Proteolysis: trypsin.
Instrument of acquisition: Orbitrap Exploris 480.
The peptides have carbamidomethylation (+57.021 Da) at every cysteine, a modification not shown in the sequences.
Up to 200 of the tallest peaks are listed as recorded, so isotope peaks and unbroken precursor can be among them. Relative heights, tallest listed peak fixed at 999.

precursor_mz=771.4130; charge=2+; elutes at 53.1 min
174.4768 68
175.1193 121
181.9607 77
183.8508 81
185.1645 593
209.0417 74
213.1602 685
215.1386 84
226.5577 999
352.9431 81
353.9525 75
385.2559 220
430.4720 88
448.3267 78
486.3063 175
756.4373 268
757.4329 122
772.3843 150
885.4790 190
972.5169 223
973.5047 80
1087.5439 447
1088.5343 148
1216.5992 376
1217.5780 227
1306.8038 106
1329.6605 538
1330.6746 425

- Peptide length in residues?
  Peptide length = 14 residues.

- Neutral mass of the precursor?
  By the relation M = (m/z − 1.00728) × 2, M is 1540.811 Da.

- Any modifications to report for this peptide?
  Nope.

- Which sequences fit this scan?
  IVLEDSEGNVTPIR
Confidence in the match: very strong
Runners-up: nothing close

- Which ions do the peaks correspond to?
  213.16: b2; 185.16: a2; 1329.66: y12; 1087.54: y10; 1330.67: y12 M+1; 1216.60: y11; 756.44: y7; 972.52: y9; 385.26: y3; 885.48: y8; 486.31: y4; 175.12: y1

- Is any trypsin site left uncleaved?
  Missed cleavages: none.

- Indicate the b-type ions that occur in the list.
  b2.

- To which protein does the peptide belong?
  Uncharacterized protein (FOMPIDRAFT_97285, S8ECV4, Fomitopsis schrenkii), residues 1412 to 1425.